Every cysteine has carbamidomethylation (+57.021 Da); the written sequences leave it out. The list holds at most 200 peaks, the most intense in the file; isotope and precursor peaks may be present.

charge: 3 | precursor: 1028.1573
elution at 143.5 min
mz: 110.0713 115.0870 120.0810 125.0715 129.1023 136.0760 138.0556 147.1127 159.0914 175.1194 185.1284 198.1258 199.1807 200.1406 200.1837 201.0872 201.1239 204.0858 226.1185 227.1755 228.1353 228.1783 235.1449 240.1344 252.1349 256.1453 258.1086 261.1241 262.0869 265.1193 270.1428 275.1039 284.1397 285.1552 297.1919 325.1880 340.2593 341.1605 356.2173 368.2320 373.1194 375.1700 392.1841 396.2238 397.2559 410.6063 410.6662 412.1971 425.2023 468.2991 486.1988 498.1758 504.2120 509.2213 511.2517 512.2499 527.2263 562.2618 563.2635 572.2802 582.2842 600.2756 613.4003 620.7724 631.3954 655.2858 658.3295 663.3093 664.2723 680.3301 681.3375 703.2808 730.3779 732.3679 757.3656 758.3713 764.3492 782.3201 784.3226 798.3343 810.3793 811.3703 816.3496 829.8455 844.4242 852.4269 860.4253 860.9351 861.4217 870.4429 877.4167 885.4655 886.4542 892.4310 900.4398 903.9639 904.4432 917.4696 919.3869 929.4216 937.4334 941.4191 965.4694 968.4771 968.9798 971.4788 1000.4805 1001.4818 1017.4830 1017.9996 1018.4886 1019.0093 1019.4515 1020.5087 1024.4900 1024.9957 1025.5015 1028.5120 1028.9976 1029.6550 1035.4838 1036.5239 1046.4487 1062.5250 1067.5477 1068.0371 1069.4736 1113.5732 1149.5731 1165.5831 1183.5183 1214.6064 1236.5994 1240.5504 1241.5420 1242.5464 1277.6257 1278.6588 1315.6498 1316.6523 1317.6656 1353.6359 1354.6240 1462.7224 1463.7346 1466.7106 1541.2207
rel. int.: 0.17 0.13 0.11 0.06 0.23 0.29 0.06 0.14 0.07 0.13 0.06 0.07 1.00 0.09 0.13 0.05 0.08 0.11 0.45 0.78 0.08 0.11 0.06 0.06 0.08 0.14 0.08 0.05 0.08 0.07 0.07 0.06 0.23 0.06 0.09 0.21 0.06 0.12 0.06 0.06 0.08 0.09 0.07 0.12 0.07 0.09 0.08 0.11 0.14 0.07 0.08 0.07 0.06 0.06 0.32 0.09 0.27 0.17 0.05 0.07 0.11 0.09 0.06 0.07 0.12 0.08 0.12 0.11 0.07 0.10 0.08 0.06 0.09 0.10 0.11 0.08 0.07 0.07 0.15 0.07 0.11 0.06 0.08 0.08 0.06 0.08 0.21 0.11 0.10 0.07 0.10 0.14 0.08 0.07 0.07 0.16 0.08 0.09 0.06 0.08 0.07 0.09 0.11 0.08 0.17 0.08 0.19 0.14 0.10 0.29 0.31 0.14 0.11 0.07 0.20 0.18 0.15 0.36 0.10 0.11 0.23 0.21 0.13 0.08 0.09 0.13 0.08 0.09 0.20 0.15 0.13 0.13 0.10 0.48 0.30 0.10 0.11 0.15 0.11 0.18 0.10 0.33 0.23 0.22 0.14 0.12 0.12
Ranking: {"LLEM(ox)NLM(ox)SAPQVADAILGNQMFTHYDK": 0.99}
Modified residues: oxidation on M4 and oxidation on M7
Formula: C134H212N34O43S3
Calculated monoisotopic mass: 3081.4610 Da
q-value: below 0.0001
Precursor neutral mass: 3081.450 Da
Order not shown by the fragments: M4-L6, S8-A9, P10-A15, Y25-D26
Ions assigned:
  147.1127 y1
  425.2023 y3
  562.2618 y4
  663.3093 y5
  810.3793 y6
  941.4191 y7
  1069.4736 y8
  1183.5183 y9
  1240.5504 y10
  620.7724 y10 2+
  1353.6359 y11
  1466.7106 y12
  1024.4900 y18 2+
  227.1755 b2
  356.2173 b3
  730.3779 b6
  877.4167 b7
  1035.4838 b9
  129.1023 y1-H2O
  600.2756 b5-NH3
  1017.4830 b9-H2O
  199.1807 a2
  258.1086 int. ADA
  285.1552 int. LGN
  325.1880 int. PQV
  375.1700 int. M(ox)NL
  396.2238 int. APQV
  504.2120 int. LEM(ox)N
  511.2517 int. PQVAD
  582.2842 int. PQVADA
  110.0713 imm(H)
  120.0810 imm(F)
  136.0760 imm(Y)
  200.1837 a2 iso1
  228.1783 b2 iso1
  563.2635 y4 iso1
  1024.9957 y18 2+ iso1
  1025.5015 y18 2+ iso2

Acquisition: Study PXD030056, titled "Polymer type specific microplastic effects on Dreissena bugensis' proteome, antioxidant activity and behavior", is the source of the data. Taxon: Dreissena rostriformis bugensis. Sample conditions: material: digestive gland. Digestion of the proteins employed trypsin. Instrument of acquisition: Q Exactive HF-X.